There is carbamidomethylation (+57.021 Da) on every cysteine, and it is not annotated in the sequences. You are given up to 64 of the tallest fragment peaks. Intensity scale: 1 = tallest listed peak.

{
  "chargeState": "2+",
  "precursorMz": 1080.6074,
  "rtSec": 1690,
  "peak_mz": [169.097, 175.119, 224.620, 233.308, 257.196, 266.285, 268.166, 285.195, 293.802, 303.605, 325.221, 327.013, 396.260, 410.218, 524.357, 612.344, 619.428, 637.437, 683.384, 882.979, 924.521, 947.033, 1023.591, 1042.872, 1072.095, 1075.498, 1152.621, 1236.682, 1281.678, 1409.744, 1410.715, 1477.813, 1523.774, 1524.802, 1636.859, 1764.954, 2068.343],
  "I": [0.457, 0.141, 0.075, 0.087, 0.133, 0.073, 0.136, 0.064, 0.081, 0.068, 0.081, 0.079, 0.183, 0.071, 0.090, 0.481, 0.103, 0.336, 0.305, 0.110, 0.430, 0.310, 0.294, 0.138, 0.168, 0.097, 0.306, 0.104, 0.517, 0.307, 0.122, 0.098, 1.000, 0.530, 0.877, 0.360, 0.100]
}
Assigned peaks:
175.119  y1 +R
612.344  y6
683.384  y7 +A
924.521  y10 +GLA
1023.591  y11 +V
1152.621  y12 +E
1281.678  y13 +E
1409.744  y14 +Q
1523.774  y15 +N
1636.859  y16 +I
1764.954  y17 +K
882.979  y17^2
947.033  y18^2 +K
169.097  b2 +AP
268.166  b3 +V
396.260  b4 +K
524.357  b5 +K
637.437  b6 +I
1236.682  b11
1477.813  b14 +GLA
619.428  b6-H2O
1072.095  p-NH3^2
257.196  internal KK
325.221  internal PVK
Likeliest peptide: APVKKINQEEVGLAAPAPTAR
How sure: 99%
Runners-up: n/a
Modified residues: none; Chemical formula: C95H162N28O29; Calculated mass: 2159.2063 Da; Precursor mass error: -2.8 ppm; Intensity explained: 82%; Backbone bonds with an ion: 13 of 20; Source protein: Myeloid cell nuclear differentiation antigen (MNDA, P41218); Residues: 99-119; Species: Homo sapiens; Precursor neutral mass: 2159.200 Da; Order not shown by the fragments: A1-P2, G12-A14, P16-A20

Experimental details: Sample source (organism): Homo sapiens. The sample: clinical group: rheumatoid arthritis; material: CD14+ monocytes; method: LC-MS/MS Q Exactive. Cleavage enzyme: trypsin. Fragmentation technique: HCD.